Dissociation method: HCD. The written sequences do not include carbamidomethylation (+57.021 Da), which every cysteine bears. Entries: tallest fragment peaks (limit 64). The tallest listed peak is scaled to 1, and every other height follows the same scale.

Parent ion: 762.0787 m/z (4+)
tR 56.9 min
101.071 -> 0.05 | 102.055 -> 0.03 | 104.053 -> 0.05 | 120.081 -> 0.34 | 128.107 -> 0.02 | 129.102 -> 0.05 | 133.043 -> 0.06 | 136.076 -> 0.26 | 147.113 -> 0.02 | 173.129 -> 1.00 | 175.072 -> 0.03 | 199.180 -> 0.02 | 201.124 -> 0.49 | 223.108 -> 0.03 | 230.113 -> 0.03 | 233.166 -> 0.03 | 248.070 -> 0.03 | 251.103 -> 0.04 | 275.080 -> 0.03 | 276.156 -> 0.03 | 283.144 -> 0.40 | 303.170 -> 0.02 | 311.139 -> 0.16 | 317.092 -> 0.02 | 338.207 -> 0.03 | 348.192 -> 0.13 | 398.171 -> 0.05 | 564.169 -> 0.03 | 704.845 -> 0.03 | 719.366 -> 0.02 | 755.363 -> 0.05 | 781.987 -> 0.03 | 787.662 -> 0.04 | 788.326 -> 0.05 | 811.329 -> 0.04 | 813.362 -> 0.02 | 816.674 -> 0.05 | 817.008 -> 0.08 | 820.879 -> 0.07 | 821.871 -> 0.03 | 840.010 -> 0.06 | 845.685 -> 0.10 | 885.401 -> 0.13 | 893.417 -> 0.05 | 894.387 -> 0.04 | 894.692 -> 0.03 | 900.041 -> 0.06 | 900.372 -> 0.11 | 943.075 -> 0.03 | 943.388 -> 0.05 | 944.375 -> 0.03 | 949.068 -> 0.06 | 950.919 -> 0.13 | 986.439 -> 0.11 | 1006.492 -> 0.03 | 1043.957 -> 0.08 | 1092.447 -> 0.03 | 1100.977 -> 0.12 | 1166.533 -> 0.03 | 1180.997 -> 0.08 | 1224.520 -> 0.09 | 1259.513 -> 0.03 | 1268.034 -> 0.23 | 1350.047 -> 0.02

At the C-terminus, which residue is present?
Asparagine (N).

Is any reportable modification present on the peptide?
No reportable modification.

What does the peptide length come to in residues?
It contains 25 residues.

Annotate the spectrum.
102.055 = imm(E) | 104.053 = imm(M) | 120.081 = imm(F) | 133.043 = imm(C(cam)) | 136.076 = imm(Y) | 173.129 = a2 | 175.072 = SS internal | 201.124 = b2 | 223.108 = YS-CO internal | 248.070 = SC internal | 251.103 = YS internal | 275.080 = CN internal | 283.144 = FY-CO internal | 311.139 = FY internal | 348.192 = b3 | 398.171 = FYS internal | 704.845 = y11++ | 755.363 = y12++ | 787.662 = y19+++ | 816.674 = y20+++ | 817.008 = y20+++ isotope | 820.879 = y13++ | 845.685 = y21+++ | 885.401 = y14++ | 900.041 = y22+++ | 900.372 = y22+++ isotope | 949.068 = y23+++ | 950.919 = y15++ | 986.439 = y16++ | 1043.957 = y17++ | 1092.447 = y18-NH3++ | 1100.977 = y18++ | 1180.997 = y19++ | 1224.520 = y20++ | 1259.513 = y21-NH3++ | 1268.034 = y21++

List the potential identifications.
TVFYSSCNDAMEMTKCLSNMREEKN [98%]

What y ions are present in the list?
y11, y12, y13, y14, y15, y16, y17, y18, y19, y20, y21, y22 and y23.

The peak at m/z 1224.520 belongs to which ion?
The ion at m/z 1224.520 is y20++, corresponding to the last 20 residues (SCNDAMEMTKCLSNMREEKN), charge 2+.

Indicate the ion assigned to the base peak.
At m/z 173.129: a2, corresponding to the first 2 residues (TV), charge 1+, minus CO.